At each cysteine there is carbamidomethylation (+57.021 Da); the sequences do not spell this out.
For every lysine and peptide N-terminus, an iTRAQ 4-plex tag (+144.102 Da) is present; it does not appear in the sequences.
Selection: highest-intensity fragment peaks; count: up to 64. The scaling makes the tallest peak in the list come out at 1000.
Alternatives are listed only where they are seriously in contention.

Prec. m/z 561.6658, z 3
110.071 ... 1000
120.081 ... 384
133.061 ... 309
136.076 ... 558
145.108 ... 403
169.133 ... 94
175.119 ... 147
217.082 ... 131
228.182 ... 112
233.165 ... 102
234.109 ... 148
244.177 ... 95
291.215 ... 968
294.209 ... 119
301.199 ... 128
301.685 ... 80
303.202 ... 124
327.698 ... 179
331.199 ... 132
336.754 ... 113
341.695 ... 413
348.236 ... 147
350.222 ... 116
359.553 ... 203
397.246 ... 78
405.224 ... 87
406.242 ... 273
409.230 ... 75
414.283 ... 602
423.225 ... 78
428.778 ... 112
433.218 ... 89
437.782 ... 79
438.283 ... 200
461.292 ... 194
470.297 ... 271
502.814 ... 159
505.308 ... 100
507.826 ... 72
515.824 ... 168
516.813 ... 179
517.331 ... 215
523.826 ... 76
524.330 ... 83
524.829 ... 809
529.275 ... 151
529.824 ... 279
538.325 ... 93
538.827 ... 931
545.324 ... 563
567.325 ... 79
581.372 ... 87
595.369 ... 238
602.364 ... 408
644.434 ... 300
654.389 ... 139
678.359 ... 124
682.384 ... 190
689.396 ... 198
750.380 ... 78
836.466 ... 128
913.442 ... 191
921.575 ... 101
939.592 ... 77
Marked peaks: y1 +N = 133.061, y2 +T = 234.109, b3 +NLK = 644.434, b6 +PPT = 939.592, b6^2 = 470.297, b7^2 +H = 538.827, b8^2 +L = 595.369, y2-17 = 217.082, b6-18 = 921.575, b6-18^2 = 461.292, b7-18^2 = 529.824, int(PPTH) = 433.218, H immonium = 110.071, F immonium = 120.081, tag ion = 145.108
Rank 1: NLKPPTHLFLTN
Posterior probability: 99%
Molecular formula: C73[13C]6H127N19[15N]2O19; Mass error: -0.2 ppm; Matched intensity: 33%; Backbone bonds with an ion: 6 of 11; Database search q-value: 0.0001; Protein: Serine (or cysteine) peptidase inhibitor, clade A (alpha-1 antiproteinase, antitrypsin), member 16 (Serpina16, D3Z660); Taxon: Mus musculus; Observed mass: 1681.976 Da; Specificity: one end was not made by the enzyme

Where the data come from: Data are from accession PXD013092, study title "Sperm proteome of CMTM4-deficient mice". Organism of origin: Mus musculus. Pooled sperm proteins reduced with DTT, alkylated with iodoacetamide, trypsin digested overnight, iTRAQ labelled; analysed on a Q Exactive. Conditions of this sample: material: sperm; itraq mix: Cmtm4 knockout and wild type. Protein digestion was performed with trypsin. The mass spectrometer used for acquisition was Q Exactive.